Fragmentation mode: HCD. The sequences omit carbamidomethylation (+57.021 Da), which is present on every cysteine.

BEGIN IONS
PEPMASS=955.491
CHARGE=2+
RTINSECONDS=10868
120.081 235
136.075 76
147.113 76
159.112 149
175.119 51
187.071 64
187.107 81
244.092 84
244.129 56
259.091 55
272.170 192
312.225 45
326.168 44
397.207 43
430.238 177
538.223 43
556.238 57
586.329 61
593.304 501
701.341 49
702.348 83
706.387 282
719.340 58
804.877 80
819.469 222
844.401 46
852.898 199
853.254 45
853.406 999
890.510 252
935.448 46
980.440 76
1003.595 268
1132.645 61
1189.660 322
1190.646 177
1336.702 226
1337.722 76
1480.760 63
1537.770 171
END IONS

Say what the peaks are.
y1: 175.119
y2: 272.170
y4: 430.238
y5: 593.304
y6: 706.387
y7: 819.469
y8: 890.510
y9: 1003.595
y10: 1132.645
y11: 1189.660
y12: 1336.702
b2: 244.129
b14: 1480.760
b15: 1537.770
y11-H2O^2: 586.329
b6-H2O: 556.238
int. EG: 187.071
int. EGG: 244.092
immonium F: 120.081
immonium Y: 136.075

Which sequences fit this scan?
(carb)-ISEGGSFGELALIYGTPR
Match probability: 0.99

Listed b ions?
b2, b14 and b15.

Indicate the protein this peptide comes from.
cAMP-dependent protein kinase type I-beta regulatory subunit (PRKAR1B, P31321), residues 194 to 211.

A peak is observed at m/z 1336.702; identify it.
m/z 1336.702 = y12; the last 12 residues (FGELALIYGTPR), charge 1+.

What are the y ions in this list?
y1, y2, y4, y5, y6, y7, y8, y9, y10, y11 and y12.